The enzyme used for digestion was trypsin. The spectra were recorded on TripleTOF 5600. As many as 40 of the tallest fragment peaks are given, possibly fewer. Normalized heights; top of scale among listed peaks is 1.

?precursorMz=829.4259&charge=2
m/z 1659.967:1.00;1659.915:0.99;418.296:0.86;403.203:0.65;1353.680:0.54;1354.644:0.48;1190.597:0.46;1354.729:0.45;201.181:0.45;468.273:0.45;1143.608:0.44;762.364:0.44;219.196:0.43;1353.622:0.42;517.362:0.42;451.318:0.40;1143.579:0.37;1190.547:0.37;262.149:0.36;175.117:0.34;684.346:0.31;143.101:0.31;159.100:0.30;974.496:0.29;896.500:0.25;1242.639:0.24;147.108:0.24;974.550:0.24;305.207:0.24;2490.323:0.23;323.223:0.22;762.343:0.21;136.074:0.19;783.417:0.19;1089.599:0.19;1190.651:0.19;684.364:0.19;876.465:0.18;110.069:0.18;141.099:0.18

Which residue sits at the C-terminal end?
R (arginine).

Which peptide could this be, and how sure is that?
1. (itraq8)-YTDVLPFDNNR | confident, 99%

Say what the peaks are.
136.074 imm(Y)
175.117 y1
403.203 y3
468.273 b1
684.346 b3
762.343 y6
783.417 b4
896.500 b5
974.496 y8
1190.597 y10

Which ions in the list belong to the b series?
b1, b3, b4 and b5.

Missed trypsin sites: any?
Missed sites: 0.

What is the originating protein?
protein-tyrosine-phosphatase (Ahy_A09g041571, A0A445BD55), residues 97 to 107 (not unique: other genes encoding it, 1).

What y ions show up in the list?
y1, y3, y6, y8 and y10.